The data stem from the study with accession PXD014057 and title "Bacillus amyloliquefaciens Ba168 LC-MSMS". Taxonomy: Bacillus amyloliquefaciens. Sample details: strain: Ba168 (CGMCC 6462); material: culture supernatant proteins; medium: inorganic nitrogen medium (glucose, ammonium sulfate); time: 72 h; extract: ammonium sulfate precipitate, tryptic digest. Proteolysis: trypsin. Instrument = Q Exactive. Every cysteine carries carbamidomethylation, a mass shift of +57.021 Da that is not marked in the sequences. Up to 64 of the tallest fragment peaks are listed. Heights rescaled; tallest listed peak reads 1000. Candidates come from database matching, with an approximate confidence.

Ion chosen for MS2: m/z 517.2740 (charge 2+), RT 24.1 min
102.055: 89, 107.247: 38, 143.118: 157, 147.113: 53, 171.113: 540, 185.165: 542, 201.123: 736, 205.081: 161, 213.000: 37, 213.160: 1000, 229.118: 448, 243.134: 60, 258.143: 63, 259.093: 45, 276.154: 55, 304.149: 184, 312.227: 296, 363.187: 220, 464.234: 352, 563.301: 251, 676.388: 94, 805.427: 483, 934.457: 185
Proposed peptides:
#1 VEEIVTSEK (prob. 99%)
Modified residues: none | Calculated mass: 1032.5339 Da | Error: -0.4 ppm | Cleavages seen: 8 of 8 | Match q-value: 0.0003 | Order not shown by the fragments: none
Peak labels: imm. E (102.055), y1 (147.113), IV-CO internal (185.165), a2 (201.123), IV internal (213.160), b2 (229.118), EI internal (243.134), y2-H2O (258.143), EE internal (259.093), y2 (276.154), y3 (363.187), y4 (464.234), y5 (563.301), y6 (676.388), y7 (805.427), y8 (934.457)